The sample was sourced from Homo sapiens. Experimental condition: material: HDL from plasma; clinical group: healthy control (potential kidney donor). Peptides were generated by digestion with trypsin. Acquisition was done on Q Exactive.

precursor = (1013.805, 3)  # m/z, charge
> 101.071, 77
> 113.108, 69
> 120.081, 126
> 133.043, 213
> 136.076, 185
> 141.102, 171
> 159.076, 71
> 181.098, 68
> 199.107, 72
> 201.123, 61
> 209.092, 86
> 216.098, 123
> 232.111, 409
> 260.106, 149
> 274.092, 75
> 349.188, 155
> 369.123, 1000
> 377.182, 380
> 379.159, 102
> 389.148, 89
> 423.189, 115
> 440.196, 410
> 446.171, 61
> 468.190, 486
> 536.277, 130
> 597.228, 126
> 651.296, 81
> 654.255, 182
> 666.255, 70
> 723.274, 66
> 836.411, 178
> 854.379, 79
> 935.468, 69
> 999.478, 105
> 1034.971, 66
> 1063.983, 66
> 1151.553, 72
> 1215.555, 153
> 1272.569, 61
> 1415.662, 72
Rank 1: EPC[+57.0215]VE[+57.0215]SLVSQYFQTVTDYGKDLM[+15.9949]EK, probability 0.30
Neutral mass: 3038.393 Da
Identified fragments: y3 at 423.189 | y4 at 536.277 | y5 at 651.296 | y7 at 836.411 | y8 at 999.478 | y10 at 1215.555 | y12 at 1415.662 | y17 2+ at 1034.971 | y10-CH4SO at 1151.553 | b2-H2O at 209.092 | b3-H2O at 369.123 | b4-H2O at 468.190 | b5-H2O at 654.255 | b7-H2O at 854.379 | a2 at 199.107 | internal SL at 201.123 | internal SQ at 216.098 | internal C[+57.0215]V-CO at 232.111 | internal C[+57.0215]V at 260.106 | internal YGK at 349.188 | internal FQT at 377.182 | internal SQY at 379.159 | internal C[+57.0215]VE[+57.0215] at 446.171 | imm Q at 101.071 | imm F at 120.081 | imm C(cam) at 133.043 | imm Y at 136.076